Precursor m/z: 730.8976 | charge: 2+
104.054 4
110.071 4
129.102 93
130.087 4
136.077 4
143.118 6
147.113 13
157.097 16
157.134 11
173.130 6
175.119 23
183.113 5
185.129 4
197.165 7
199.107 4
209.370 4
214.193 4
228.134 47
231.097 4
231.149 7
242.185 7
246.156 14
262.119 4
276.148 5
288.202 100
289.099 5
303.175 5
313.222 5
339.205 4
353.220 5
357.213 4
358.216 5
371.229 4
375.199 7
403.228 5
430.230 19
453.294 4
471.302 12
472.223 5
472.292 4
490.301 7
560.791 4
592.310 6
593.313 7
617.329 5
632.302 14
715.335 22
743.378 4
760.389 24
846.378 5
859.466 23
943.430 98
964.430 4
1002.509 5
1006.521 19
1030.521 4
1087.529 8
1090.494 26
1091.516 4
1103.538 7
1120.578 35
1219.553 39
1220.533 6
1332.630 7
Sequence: GVAINFVKNDDIR
Certainty: 0.99
Calculated monoisotopic mass: 1459.7783 Da
Matched intensity: 52%
Bond coverage: 10 of 12
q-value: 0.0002
Species: Homo sapiens
Measured neutral mass: 1459.781 Da
Order taken from the database: G1-V2, N9-D10
Assignments:
104.054 4 unassigned
110.071 4 unassigned
129.102 93 a2
130.087 4 unassigned
136.077 4 unassigned
143.118 6 unassigned
147.113 13 unassigned
157.097 16 b2
157.134 11 int(AI-CO)
173.130 6 unassigned
175.119 23 y1
183.113 5 unassigned
185.129 4 int(AI)
197.165 7 unassigned
199.107 4 unassigned
209.370 4 unassigned
214.193 4 unassigned
228.134 47 b3
231.097 4 unassigned
231.149 7 unassigned
242.185 7 unassigned
246.156 14 unassigned
262.119 4 int(NF)
276.148 5 unassigned
288.202 100 y2
289.099 5 unassigned
303.175 5 unassigned
313.222 5 unassigned
339.205 4 unassigned
353.220 5 unassigned
357.213 4 unassigned
358.216 5 unassigned
371.229 4 unassigned
375.199 7 unassigned
403.228 5 y3
430.230 19 y7 2+
453.294 4 unassigned
471.302 12 unassigned
472.223 5 unassigned
472.292 4 unassigned
490.301 7 unassigned
560.791 4 y9 2+
592.310 6 unassigned
593.313 7 unassigned
617.329 5 y10 2+
632.302 14 y5
715.335 22 unassigned
743.378 4 y6-NH3
760.389 24 y6
846.378 5 unassigned
859.466 23 y7
943.430 98 unassigned
964.430 4 unassigned
1002.509 5 unassigned
1006.521 19 y8
1030.521 4 unassigned
1087.529 8 unassigned
1090.494 26 unassigned
1091.516 4 unassigned
1103.538 7 y9-NH3
1120.578 35 y9
1219.553 39 unassigned
1220.533 6 unassigned
1332.630 7 unassigned
Likely co-fragmented peptide: KIEFPMPNEEAR, charge 2, m/z 730.86; its peaks: b2 242.19, y2 246.16, b3 371.23, y3 375.20, y6 715.34, y7 846.38, y8 943.43, y9 1090.49, y11 1332.63

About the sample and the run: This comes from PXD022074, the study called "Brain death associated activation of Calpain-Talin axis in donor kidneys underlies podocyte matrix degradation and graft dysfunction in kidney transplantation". Species sampled: Homo sapiens. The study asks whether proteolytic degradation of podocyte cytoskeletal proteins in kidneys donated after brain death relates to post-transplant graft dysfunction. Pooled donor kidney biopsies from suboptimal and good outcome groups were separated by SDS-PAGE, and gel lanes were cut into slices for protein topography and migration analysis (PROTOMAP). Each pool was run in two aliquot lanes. Digestion protease: trypsin. These spectra were measured on Q Exactive HF.